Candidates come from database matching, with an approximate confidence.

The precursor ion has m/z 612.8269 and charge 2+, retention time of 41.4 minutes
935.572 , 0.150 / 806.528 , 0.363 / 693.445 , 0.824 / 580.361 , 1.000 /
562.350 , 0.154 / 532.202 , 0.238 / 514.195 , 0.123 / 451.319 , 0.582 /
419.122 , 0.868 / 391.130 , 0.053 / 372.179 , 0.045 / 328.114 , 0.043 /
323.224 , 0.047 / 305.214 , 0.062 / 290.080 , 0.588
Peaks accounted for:
580.361	y2
419.122	b3
693.445	y3
290.080	b2
451.319	y1
806.528	y4
532.202	b4
562.350	y2-18
935.572	y5
514.195	b4-18
305.214	tag ion
391.130	a3
372.179	int EEL
Hits:
  C[+57.0215]EELLEK[+304.2071]: 0.50
  C[+57.0215]EELIEK[+304.2071]: 0.50
Measured neutral mass: 1223.639 Da

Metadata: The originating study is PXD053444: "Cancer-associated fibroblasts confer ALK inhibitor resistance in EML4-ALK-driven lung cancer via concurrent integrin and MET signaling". Origin (species): Homo sapiens. The study asks how cancer-associated fibroblasts make EML4-ALK-driven non-small cell lung cancer cells resistant to ALK kinase inhibitors. Cell-type-specific labelling with amino acid precursors (CTAP) was combined with TMTpro 16-plex expression proteomics to compare cancer cells in monoculture and in coculture with fibroblasts, treated with vehicle (DMSO) or an ALK inhibitor, with 4 replicates each. All runs here are high-pH fractions of one multiplexed pool. Peptides were produced with trypsin as the protease. Run on Q Exactive.